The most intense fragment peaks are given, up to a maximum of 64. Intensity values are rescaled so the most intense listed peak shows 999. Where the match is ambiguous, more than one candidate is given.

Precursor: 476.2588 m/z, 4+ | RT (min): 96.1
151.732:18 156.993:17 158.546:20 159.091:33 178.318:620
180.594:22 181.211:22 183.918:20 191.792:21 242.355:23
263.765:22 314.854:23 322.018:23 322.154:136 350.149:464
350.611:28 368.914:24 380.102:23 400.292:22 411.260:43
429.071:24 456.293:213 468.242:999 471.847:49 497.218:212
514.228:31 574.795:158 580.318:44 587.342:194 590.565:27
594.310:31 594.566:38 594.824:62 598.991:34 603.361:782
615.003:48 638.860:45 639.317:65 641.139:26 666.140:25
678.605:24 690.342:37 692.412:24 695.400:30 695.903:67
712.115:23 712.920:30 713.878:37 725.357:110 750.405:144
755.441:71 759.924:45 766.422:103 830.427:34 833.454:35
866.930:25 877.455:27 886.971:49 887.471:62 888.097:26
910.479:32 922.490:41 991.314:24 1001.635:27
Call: YGFELHLDRETALPLK (prob. 99%)
PTMs: none; Chemical formula: C88H136N22O25; Explained intensity: 22%; Cleavages seen: 11 of 15; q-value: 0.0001
Peak labels:
151.732:18 [none] 156.993:17 [none] 158.546:20 [none] 159.091:33 [none] 178.318:620 [none]
180.594:22 [none] 181.211:22 [none] 183.918:20 [none] 191.792:21 [none] 242.355:23 [none]
263.765:22 [none] 314.854:23 [none] 322.018:23 [none] 322.154:136 [none] 350.149:464 [b3-H2O]
350.611:28 [none] 368.914:24 [none] 380.102:23 [none] 400.292:22 [none] 411.260:43 [none]
429.071:24 [none] 456.293:213 [none] 468.242:999 [none] 471.847:49 [none] 497.218:212 [none]
514.228:31 [c4] 574.795:158 [c9 2+] 580.318:44 [y15 3+] 587.342:194 [none] 590.565:27 [none]
594.310:31 [none] 594.566:38 [none] 594.824:62 [none] 598.991:34 [none] 603.361:782 [none]
615.003:48 [none] 638.860:45 [z11 2+] 639.317:65 [c10 2+] 641.139:26 [none] 666.140:25 [none]
678.605:24 [none] 690.342:37 [none] 692.412:24 [none] 695.400:30 [z12 2+] 695.903:67 [none]
712.115:23 [none] 712.920:30 [none] 713.878:37 [none] 725.357:110 [c12 2+] 750.405:144 [none]
755.441:71 [z7] 759.924:45 [z13 2+] 766.422:103 [none] 830.427:34 [c14 2+] 833.454:35 [z14 2+]
866.930:25 [none] 877.455:27 [c7] 886.971:49 [c15 2+] 887.471:62 [c15 2+ isotope] 888.097:26 [none]
910.479:32 [none] 922.490:41 [none] 991.314:24 [none] 1001.635:27 [none]
Probable second peptide in the scan: WYFPAIR, charge 2, m/z 476.76; its peaks: 456.293 -> y4 | 497.218 -> b3 | 603.361 -> y5 | 766.422 -> y6

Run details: Sample details: organism: Homo sapiens; method: Orbitrap Fusion Lumos, trypsin digest, EThcD. Protein cleavage by trypsin. Fragmentation was done with EThcD.